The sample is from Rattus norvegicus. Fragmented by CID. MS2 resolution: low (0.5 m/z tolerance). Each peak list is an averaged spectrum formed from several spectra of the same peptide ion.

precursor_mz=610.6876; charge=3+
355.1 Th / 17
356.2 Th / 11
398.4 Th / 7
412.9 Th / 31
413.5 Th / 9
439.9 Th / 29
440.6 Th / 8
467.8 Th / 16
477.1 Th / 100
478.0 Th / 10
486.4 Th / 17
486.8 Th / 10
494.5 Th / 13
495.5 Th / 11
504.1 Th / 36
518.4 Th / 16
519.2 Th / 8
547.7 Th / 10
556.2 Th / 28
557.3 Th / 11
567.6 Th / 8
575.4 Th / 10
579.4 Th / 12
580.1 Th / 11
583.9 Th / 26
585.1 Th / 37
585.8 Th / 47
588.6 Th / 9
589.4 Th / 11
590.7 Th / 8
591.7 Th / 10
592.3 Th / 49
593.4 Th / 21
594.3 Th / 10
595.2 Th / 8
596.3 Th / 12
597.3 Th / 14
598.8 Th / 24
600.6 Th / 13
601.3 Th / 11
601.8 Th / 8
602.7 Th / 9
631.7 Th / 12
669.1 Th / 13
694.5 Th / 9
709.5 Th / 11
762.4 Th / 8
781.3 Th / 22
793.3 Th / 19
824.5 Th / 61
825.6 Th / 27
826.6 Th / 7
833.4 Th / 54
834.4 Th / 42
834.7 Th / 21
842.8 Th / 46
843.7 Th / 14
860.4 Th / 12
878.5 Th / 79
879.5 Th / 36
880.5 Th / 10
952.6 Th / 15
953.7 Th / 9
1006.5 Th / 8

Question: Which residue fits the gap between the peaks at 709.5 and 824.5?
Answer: The observed gap, 115.0, agrees with the residue mass of aspartate (D), 115.0.

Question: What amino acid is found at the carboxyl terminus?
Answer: K = lysine.

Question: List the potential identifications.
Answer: IRKPTLDKPSAETFVK
P(correct): 99%
Lower-ranked matches: none in contention

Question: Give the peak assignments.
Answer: 398.4 b3 | 412.9 b7 2+ | 439.9 y8 2+ | 477.1 b8 2+ | 504.1 y9 2+ | 579.4 b5-NH3 | 596.3 b5 | 669.1 b12 2+ | 694.5 y6 | 709.5 b6 | 781.3 y7 or y14 2+ | 824.5 b7 | 825.6 b7 iso1 | 842.8 b15 2+ | 878.5 y8 | 879.5 y8 iso1 | 952.6 b8 | 953.7 b8 iso1 | 1006.5 y9